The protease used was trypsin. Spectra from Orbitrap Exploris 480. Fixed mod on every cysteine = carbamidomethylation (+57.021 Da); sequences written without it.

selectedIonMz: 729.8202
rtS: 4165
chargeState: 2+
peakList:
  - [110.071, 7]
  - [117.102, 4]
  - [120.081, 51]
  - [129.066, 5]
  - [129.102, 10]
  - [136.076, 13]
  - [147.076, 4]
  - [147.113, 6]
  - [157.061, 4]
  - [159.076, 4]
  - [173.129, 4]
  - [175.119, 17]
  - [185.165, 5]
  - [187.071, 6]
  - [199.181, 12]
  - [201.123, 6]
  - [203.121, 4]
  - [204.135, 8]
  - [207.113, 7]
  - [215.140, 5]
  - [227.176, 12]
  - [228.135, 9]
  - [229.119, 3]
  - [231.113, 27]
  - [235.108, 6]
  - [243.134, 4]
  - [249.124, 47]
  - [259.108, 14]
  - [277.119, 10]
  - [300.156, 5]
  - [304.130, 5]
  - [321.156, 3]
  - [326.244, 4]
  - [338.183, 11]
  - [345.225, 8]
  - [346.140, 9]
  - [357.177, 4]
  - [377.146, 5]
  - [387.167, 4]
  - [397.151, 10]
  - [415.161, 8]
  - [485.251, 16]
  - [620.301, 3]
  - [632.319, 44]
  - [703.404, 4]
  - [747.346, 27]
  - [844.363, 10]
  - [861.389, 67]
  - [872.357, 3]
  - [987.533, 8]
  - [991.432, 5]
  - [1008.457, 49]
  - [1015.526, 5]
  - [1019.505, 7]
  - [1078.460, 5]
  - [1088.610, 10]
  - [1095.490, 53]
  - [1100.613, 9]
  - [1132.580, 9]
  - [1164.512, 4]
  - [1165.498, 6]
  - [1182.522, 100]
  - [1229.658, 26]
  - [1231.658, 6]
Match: EFSSFNDFFYR (firm, 99%)
Modified residues: none
Explained intensity: 67%
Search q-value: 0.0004
Order not fixed by the main ion series: E1-F2
Marked peaks: imm. F 120.08, imm. Y 136.08, y1 175.12, internal-FS-CO 207.11, internal-FS 235.11, a2 249.12, b2-H2O 259.11, b2 277.12, y2-NH3 321.16, y2 338.18, b3-H2O 346.14, internal-FND 377.15, y3 485.25, y4 632.32, y5 747.35, y6-NH3 844.36, y6 861.39, y7-NH3 991.43, y7 1008.46, y8-NH3 1078.46, y8 1095.49, y9-H2O 1164.51, y9-NH3 1165.50, y9 1182.52